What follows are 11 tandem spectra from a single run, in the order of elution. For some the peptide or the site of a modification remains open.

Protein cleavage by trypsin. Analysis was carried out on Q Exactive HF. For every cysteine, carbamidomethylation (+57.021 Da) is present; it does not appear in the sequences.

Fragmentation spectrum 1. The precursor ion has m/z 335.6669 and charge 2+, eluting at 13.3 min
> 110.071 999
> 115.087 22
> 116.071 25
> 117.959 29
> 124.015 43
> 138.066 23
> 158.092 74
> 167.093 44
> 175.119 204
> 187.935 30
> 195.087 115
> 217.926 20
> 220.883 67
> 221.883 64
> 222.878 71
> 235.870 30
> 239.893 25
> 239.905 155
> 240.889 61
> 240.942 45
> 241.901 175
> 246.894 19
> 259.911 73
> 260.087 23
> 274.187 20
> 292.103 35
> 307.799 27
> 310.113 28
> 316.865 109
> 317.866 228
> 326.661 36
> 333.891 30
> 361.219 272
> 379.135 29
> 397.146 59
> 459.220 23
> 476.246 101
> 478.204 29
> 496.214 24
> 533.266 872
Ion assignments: 476.246 -> y5, 533.266 -> y6 +G, 195.087 -> b2 +HG, 459.220 -> y5-NH3, 167.093 -> a2, 326.661 -> precursor-H2O²⁺, 110.071 -> imm H
Call: HGQSGGK, toss-up

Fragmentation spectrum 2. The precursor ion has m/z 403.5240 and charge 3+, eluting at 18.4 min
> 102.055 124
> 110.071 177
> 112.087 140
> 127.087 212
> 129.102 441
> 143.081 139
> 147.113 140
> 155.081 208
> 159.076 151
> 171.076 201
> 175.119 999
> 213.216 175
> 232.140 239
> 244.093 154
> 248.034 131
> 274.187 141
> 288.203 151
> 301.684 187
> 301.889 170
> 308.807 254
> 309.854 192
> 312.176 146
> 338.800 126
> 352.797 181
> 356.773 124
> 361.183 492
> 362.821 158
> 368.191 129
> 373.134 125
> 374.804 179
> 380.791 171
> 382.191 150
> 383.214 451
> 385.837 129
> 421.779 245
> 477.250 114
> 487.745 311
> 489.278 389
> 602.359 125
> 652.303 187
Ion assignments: 175.119 -> y1 +R, 232.140 -> y2 +G, 361.183 -> y3 +E, 489.278 -> y4 +K, 602.359 -> y5 +I, 301.684 -> y5²⁺, 487.745 -> y8²⁺ +DQE, 171.076 -> b2-CH4SO, 382.191 -> precursor-CH4SO³⁺, 373.134 -> internal-DQE, 102.055 -> imm E, 112.087 -> imm R-NH3
Call: SM[Oxidation]DQEIKEGR, near certain
Calculated mass: 1207.5503 Da
Cleavages seen: 6 of 9

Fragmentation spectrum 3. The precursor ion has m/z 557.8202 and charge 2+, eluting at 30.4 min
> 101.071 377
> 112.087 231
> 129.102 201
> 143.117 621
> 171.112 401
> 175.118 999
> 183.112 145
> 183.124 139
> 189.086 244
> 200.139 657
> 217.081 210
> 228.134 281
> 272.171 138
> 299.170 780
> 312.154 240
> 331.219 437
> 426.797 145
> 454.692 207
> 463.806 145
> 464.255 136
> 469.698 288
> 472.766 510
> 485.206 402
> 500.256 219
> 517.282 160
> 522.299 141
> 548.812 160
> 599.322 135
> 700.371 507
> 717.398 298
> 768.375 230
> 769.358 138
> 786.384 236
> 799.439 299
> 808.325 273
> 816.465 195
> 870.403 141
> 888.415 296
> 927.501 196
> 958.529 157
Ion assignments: 175.118 -> y1 +R, 331.219 -> y2 +R, 517.282 -> y4 +GE, 717.398 -> y6 +TV, 816.465 -> y7 +V, 472.766 -> y8²⁺ +Q, 522.299 -> y9²⁺ +V, 171.112 -> b2 +AV, 299.170 -> b3 +Q, 500.256 -> y4-NH3, 599.322 -> y5-NH3, 700.371 -> y6-NH3, 799.439 -> y7-NH3, 927.501 -> y8-NH3, 464.255 -> y8-NH3²⁺, 143.117 -> a2, 548.812 -> precursor-H2O²⁺, 200.139 -> internal-VQ-CO, 228.134 -> internal-VQ, 101.071 -> imm Q, 112.087 -> imm R-NH3
Call: AVQVTVGERR, near certain
Calculated mass: 1113.6255 Da
Cleavages seen: 7 of 9

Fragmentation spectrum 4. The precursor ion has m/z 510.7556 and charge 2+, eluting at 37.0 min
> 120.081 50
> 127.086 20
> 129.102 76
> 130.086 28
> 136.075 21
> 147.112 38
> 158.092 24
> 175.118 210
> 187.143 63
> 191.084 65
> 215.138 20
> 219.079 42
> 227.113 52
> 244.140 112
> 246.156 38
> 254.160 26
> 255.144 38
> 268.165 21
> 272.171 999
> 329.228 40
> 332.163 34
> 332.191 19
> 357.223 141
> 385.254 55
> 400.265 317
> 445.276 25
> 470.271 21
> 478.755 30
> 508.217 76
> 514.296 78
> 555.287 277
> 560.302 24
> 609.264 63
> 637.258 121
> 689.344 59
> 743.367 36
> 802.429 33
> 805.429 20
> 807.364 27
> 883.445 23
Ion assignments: 147.112 -> y1 +K, 332.191 -> y3 +NA, 445.276 -> y4 +L, 560.302 -> y5 +D, 689.344 -> y6 +E, 802.429 -> y7 +I, 219.079 -> b2 +M[Oxidation]A, 332.163 -> b3 +I, 129.102 -> y1-H2O, 130.086 -> y1-NH3, 268.165 -> b3-CH4SO, 191.084 -> a2, 478.755 -> precursor-CH4SO²⁺
Call: M[Oxidation]AIEDLNAK, toss-up / M[Oxidation]AIEDINAK, toss-up
The sequence fits with Ile and with Leu.

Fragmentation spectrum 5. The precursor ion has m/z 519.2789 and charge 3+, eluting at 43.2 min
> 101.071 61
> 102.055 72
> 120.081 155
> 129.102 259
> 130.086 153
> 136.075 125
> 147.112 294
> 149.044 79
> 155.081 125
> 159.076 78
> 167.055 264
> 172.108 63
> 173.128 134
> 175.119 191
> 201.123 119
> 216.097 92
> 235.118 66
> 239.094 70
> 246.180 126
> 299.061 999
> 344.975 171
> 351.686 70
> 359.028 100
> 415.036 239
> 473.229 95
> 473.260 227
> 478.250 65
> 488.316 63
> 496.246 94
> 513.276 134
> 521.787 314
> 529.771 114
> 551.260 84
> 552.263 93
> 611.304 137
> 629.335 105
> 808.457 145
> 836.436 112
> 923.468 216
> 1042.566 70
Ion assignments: 147.112 -> y1 +K, 246.180 -> y2 +V, 808.457 -> y7, 473.260 -> y8²⁺ +H, 1042.566 -> y9 +P, 521.787 -> y9²⁺, 629.335 -> y11²⁺ +TN, 129.102 -> y1-H2O, 130.086 -> y1-NH3, 496.246 -> b5-H2O, 473.229 -> b9-H2O²⁺, 529.771 -> b10-H2O²⁺, 101.071 -> a1, 172.108 -> a2, 513.276 -> precursor-H2O³⁺, 136.075 -> imm Y
Call: QAVTNPHNTLYAVK, very likely
Calculated mass: 1554.8154 Da
Cleavages seen: 6 of 13

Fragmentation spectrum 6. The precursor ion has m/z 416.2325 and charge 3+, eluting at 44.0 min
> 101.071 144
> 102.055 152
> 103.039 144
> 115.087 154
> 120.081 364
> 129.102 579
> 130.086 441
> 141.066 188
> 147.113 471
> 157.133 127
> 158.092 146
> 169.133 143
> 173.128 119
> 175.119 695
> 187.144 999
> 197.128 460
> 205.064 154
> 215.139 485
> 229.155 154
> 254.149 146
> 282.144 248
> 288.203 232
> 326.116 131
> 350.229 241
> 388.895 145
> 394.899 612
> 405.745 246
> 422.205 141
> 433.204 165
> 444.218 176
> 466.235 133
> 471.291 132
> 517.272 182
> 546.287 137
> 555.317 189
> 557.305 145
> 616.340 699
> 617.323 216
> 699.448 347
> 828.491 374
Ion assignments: 147.113 -> y1 +K, 699.448 -> y6, 350.229 -> y6²⁺, 828.491 -> y7 +E, 471.291 -> y8²⁺ +I, 205.064 -> b2 +M[Oxidation]G, 129.102 -> y1-H2O, 130.086 -> y1-NH3, 229.155 -> y2-NH3, 405.745 -> y7-H2O²⁺, 141.066 -> b2-CH4SO, 444.218 -> b8-NH3²⁺, 394.899 -> precursor-CH4SO³⁺, 102.055 -> imm E
Call: M[Oxidation]GTIESLRPVK, near certain
Calculated mass: 1245.6751 Da
Cleavages seen: 5 of 10

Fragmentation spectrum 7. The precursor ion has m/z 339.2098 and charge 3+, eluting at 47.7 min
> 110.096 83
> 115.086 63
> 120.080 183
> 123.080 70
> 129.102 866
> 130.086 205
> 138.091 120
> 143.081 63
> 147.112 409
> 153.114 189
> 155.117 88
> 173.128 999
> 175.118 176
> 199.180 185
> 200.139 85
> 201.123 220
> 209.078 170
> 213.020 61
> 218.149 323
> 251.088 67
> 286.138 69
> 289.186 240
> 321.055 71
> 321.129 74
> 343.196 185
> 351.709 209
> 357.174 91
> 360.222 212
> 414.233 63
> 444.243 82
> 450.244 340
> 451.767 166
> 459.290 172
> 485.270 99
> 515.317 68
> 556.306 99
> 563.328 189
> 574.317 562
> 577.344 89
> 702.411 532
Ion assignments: 147.112 -> y1 +K, 218.149 -> y2 +A, 289.186 -> y3 +A, 360.222 -> y4 +A, 459.290 -> y5 +V, 574.317 -> y6 +D, 702.411 -> y7 +K, 351.709 -> y7²⁺, 451.767 -> y9²⁺ +SI, 201.123 -> b2 +LS, 129.102 -> y1-H2O, 130.086 -> y1-NH3, 200.139 -> y2-H2O, 343.196 -> y4-NH3, 556.306 -> y6-H2O, 173.128 -> a2, 115.086 -> internal-AA-CO, 143.081 -> internal-AA, 286.138 -> internal-DVA, 357.174 -> internal-DVAA, 414.233 -> internal-KDVA, 444.243 -> internal-SIKD
Call: LSIKDVAAAK, near certain
Calculated mass: 1014.6073 Da
Cleavages seen: 9 of 9

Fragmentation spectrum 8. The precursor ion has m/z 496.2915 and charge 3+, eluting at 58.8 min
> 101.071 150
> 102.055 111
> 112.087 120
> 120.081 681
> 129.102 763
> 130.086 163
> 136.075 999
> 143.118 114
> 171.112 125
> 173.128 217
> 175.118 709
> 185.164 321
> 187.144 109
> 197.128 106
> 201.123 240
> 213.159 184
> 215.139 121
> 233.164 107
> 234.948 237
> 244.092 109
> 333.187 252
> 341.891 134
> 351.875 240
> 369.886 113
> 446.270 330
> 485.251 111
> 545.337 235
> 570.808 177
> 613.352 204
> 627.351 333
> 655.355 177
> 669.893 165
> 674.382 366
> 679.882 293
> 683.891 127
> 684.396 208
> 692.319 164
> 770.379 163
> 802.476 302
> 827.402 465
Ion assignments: 175.118 -> y1 +R, 333.187 -> y3 +AS, 446.270 -> y4 +L, 545.337 -> y5 +V, 674.382 -> y6 +E, 802.476 -> y7 +K, 679.882 -> y12²⁺, 102.055 -> imm E, 112.087 -> imm R-NH3
Call: KSLNEIKEVLASR, near certain
Calculated mass: 1485.8515 Da
Cleavages seen: 7 of 12

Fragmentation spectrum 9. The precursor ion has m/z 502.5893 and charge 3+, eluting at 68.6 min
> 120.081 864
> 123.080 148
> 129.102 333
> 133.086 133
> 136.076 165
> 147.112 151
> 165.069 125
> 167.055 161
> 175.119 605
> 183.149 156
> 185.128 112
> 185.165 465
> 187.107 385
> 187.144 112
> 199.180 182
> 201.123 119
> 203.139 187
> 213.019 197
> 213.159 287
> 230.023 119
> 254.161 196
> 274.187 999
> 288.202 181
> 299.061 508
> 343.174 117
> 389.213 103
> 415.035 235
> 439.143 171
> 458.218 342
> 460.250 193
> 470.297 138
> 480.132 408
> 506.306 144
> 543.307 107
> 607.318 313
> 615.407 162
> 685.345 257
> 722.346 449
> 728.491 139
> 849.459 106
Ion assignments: 175.119 -> y1 +R, 274.187 -> y2 +V, 389.213 -> y3 +D, 460.250 -> y4 +A, 607.318 -> y5 +F, 722.346 -> y6 +D, 254.161 -> b2 +RP, 458.218 -> b4 +GM[Oxidation], 685.345 -> b6 +IN, 343.174 -> b6²⁺, 120.081 -> imm F
Call: RPGM[Oxidation]INVDFADVR, near certain
Calculated mass: 1504.7456 Da
Cleavages seen: 9 of 12

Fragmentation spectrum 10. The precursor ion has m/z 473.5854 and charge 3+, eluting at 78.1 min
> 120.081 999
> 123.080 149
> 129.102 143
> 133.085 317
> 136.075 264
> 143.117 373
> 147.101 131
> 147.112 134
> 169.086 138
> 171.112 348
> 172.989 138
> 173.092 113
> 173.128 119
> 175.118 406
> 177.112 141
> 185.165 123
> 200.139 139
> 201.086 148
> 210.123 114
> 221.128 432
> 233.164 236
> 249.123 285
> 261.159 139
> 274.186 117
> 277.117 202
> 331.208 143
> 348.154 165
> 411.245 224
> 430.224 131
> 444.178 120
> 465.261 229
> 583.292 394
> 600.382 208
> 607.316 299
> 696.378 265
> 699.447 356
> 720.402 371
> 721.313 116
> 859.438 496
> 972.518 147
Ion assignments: 175.118 -> y1 +R, 274.186 -> y2 +V, 411.245 -> y3 +H, 583.292 -> y5 +GD, 696.378 -> y6 +L, 859.438 -> y7 +Y, 430.224 -> y7²⁺, 972.518 -> y8 +I, 171.112 -> b2 +VA, 143.117 -> a2, 173.092 -> internal-AE-CO, 201.086 -> internal-AE, 233.164 -> internal-FI-CO, 249.123 -> internal-EF-CO, 261.159 -> internal-FI, 277.117 -> internal-EF, 348.154 -> internal-AEF, 120.081 -> imm F, 136.075 -> imm Y
Call: VAEFIYLGDHVR, near certain
Calculated mass: 1417.7354 Da
Cleavages seen: 8 of 11

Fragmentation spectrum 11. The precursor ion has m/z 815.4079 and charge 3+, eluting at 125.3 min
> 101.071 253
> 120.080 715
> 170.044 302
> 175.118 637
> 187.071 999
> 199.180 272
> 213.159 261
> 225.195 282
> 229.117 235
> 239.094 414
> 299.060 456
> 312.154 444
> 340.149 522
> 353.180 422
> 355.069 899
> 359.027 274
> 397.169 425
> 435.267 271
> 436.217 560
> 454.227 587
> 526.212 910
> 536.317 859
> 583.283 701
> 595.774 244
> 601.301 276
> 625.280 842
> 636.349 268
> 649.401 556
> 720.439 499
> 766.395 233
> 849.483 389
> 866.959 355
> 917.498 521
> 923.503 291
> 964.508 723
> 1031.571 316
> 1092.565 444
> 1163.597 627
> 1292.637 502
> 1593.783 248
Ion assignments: 175.118 -> y1 +R, 435.267 -> y3 +FI, 536.317 -> y4 +T, 649.401 -> y5 +L, 720.439 -> y6 +A, 849.483 -> y7 +E, 964.508 -> y8 +D, 1092.565 -> y9 +Q, 1163.597 -> y10 +A, 1292.637 -> y11 +E, 1593.783 -> y14 +DSV, 340.149 -> b3 +[Gln->pyro-Glu]-QDI, 397.169 -> b4 +G, 526.212 -> b5 +E, 625.280 -> b6 +V, 312.154 -> a3, 187.071 -> internal-GE, 213.159 -> internal-VL, 229.117 -> internal-DI, 101.071 -> imm Q, 120.080 -> imm F
Call: [Gln->pyro-Glu]-QDIGEVLIDSVEAQDEALTFIR, near certain
Calculated mass: 2443.2118 Da
Cleavages seen: 15 of 21